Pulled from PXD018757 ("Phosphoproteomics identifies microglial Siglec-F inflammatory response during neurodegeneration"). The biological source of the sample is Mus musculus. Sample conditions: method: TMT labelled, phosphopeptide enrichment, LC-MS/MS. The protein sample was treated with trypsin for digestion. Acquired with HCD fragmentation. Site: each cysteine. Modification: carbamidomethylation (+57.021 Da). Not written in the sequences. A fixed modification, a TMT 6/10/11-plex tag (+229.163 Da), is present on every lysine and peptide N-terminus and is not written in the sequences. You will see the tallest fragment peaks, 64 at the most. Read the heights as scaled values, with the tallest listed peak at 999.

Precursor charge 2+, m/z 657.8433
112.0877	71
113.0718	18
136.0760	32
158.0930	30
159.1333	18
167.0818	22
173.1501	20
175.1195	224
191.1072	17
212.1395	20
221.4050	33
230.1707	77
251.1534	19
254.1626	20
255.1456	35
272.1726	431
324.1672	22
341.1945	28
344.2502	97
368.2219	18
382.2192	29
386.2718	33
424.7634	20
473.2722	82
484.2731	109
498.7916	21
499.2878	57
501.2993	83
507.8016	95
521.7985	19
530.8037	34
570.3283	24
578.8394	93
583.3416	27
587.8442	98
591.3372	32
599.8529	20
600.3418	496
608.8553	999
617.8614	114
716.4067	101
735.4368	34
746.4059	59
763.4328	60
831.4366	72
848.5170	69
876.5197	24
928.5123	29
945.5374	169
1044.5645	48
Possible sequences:
* RDVYLS(ph)PR - confident
Modifications: phosphorylation on S6 | Molecular formula: C52[13C]4H93N15[15N]O18P | Calculated monoisotopic mass: 1313.6696 Da | Precursor mass error: +1.9 ppm | Matched intensity: 66% | Bond coverage: 6 of 7 | Measured neutral mass: 1313.672 Da
Fragment annotation:
112.0877	71 <imm R-NH3>
113.0718	18 <unknown>
136.0760	32 <imm Y>
158.0930	30 <y1-NH3>
159.1333	18 <unknown>
167.0818	22 <unknown>
173.1501	20 <unknown>
175.1195	224 <y1>
191.1072	17 <unknown>
212.1395	20 <unknown>
221.4050	33 <unknown>
230.1707	77 <tag ion>
251.1534	19 <unknown>
254.1626	20 <y2-H2O>
255.1456	35 <y2-NH3>
272.1726	431 <y2>
324.1672	22 <unknown>
341.1945	28 <y3-H3PO4>
344.2502	97 <unknown>
368.2219	18 <unknown>
382.2192	29 <b4 2+>
386.2718	33 <b1>
424.7634	20 <unknown>
473.2722	82 <b6-H3PO4 2+>
484.2731	109 <b2-NH3>
498.7916	21 <unknown>
499.2878	57 <unknown>
501.2993	83 <b2>
507.8016	95 <unknown>
521.7985	19 <b7-H3PO4 2+>
530.8037	34 <unknown>
570.3283	24 <unknown>
578.8394	93 <unknown>
583.3416	27 <b3-NH3>
587.8442	98 <unknown>
591.3372	32 <unknown>
599.8529	20 <unknown>
600.3418	496 <unknown>
608.8553	999 <prec-H3PO4 2+>
617.8614	114 <unknown>
716.4067	101 <y6-H3PO4>
735.4368	34 <a4>
746.4059	59 <b4-NH3>
763.4328	60 <b4>
831.4366	72 <y7-H3PO4>
848.5170	69 <a5>
876.5197	24 <b5>
928.5123	29 <unknown>
945.5374	169 <b6-H3PO4>
1044.5645	48 <unknown>